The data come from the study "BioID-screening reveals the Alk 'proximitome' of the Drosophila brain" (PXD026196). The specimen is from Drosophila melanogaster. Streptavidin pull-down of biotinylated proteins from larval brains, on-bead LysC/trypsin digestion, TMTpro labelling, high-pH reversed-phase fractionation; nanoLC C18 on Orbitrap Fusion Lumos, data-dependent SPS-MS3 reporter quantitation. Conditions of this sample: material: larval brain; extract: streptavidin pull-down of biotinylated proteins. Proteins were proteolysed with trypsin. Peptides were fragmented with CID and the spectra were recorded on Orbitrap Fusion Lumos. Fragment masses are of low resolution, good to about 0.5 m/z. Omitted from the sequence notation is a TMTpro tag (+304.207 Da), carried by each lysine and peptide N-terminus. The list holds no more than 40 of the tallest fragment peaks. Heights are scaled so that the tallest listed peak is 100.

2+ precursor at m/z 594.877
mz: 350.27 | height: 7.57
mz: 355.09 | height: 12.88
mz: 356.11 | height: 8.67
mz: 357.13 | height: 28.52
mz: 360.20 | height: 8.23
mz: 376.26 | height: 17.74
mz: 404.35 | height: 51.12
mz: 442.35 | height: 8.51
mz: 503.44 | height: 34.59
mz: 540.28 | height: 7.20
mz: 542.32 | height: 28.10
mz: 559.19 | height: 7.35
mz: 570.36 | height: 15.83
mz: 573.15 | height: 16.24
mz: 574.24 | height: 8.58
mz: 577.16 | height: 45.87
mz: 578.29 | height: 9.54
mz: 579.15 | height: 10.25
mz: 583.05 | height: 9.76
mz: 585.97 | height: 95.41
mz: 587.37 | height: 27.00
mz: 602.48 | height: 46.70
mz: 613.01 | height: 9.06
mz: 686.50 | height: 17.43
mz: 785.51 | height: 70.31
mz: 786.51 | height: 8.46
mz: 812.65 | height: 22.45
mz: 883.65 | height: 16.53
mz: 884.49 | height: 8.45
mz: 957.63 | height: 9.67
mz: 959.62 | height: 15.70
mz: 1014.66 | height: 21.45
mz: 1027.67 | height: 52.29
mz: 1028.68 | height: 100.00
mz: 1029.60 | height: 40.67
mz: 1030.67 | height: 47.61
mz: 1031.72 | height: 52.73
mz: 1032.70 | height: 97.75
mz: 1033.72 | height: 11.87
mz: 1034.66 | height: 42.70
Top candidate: VVVPIAMR
Posterior probability: 99%
Mods: only the fixed ones
Formula: C48[13C]7H98N12[15N]2O12S
Cleavages seen: 7 of 7
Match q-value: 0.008
Ion assignments: 587.37 -> y5, 686.50 -> y6, 785.51 -> y7, 404.35 -> b1, 503.44 -> b2, 602.48 -> b3, 350.27 -> b4^2+, 812.65 -> b5, 883.65 -> b6, 1014.66 -> b7, 360.20 -> y3-NH3, 570.36 -> y5-NH3, 376.26 -> a1, 585.97 -> prec-H2O^2+, 786.51 -> y7 M+1, 884.49 -> b6 M+1